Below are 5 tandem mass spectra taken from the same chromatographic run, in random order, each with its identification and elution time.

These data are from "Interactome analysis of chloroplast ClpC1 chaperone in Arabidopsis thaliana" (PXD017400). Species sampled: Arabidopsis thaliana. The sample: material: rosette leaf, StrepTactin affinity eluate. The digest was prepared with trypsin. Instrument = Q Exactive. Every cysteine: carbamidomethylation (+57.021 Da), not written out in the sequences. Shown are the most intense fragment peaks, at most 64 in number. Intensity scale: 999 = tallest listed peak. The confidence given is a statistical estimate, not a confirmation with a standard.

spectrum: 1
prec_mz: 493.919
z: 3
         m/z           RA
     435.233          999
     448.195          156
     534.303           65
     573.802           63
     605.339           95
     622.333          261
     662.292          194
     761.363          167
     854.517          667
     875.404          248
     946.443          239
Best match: FYHVDVNAVPYR [confident, 99%]
Marked peaks: 435.233 y3 | 448.195 b3 | 534.303 y4 | 605.339 y5 | 662.292 b5 | 761.363 b6 | 875.404 b7 | 946.443 b8
Elution time: 28.2 minutes

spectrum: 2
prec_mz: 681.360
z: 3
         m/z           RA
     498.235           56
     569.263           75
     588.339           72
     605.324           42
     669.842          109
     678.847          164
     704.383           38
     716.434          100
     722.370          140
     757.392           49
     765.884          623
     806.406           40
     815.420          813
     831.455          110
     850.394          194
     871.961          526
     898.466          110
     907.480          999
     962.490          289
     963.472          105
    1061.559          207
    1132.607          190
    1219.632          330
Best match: DIALVSSHSAVMDKSTVGPK [confident, 99%]
Marked peaks: 588.339 y6 | 605.324 y18+++ | 669.842 y13-H2O++ | 678.847 y13++ | 716.434 y7 | 722.370 y14++ | 765.884 y15++ | 806.406 y16-H2O++ | 815.420 y16++ | 831.455 y8 | 871.961 y17++ | 898.466 y18-H2O++ | 907.480 y18++ | 962.490 y9 | 963.472 b10-H2O | 1061.559 y10 | 1132.607 y11 | 1219.632 y12
Elution time: 24.3 minutes

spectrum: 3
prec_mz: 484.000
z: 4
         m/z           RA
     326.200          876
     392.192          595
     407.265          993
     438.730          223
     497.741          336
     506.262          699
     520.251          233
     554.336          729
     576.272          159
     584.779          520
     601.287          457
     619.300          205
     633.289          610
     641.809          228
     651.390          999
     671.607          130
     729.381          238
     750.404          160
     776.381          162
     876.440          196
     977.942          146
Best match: KEDLDKFYENPFFLK [confident, 99%]
Marked peaks: 326.200 y5++ | 407.265 y3 | 438.730 b7++ | 520.251 b8++ | 554.336 y4 | 576.272 b9-NH3++ | 584.779 b9++ | 601.287 b5 | 633.289 b10-NH3++ | 641.809 b10++ | 651.390 y5 | 729.381 b6 | 876.440 b7
Elution time: 35.7 minutes

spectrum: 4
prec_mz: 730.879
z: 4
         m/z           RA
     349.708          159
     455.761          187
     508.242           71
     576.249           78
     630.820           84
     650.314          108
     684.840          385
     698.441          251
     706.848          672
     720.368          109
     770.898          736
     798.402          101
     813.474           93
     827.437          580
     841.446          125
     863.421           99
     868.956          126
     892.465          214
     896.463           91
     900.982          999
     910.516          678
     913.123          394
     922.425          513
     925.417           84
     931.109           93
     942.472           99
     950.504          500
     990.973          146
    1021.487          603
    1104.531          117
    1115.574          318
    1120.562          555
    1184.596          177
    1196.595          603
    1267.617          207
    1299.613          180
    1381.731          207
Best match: ALSEKYDDVVFLKLDCNPDNRPLAK [confident, 99%]
Marked peaks: 455.761 y8++ | 508.242 internal SEKY | 650.314 y11++ | 698.441 y6 | 706.848 y12++ | 770.898 y13++ | 813.474 y7 | 827.437 y14++ | 868.956 b15++ | 892.465 y15-NH3++ | 900.982 y15++ | 910.516 y8 | 922.425 b8 | 950.504 y16++ | 1021.487 b9 | 1120.562 b10 | 1184.596 y10 | 1196.595 y20++ | 1267.617 b11 | 1299.613 y11
Elution time: 31.2 minutes

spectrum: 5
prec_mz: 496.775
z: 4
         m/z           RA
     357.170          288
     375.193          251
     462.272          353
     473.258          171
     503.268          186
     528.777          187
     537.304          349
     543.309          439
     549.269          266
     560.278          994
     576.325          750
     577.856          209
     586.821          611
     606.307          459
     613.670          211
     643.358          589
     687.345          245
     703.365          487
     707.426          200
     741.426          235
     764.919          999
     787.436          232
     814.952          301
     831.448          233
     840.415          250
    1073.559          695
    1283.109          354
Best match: AGEVVDKLVGANKEDLQAK [confident, 99%]
Marked peaks: 357.170 b4 | 473.258 y8++ | 528.777 y10-NH3++ | 543.309 y15+++ | 576.325 y16+++ | 586.821 y11++ | 643.358 y12++ | 703.365 y6 | 764.919 y14++ | 831.448 y7 | 1073.559 y10
Elution time: 24.2 minutes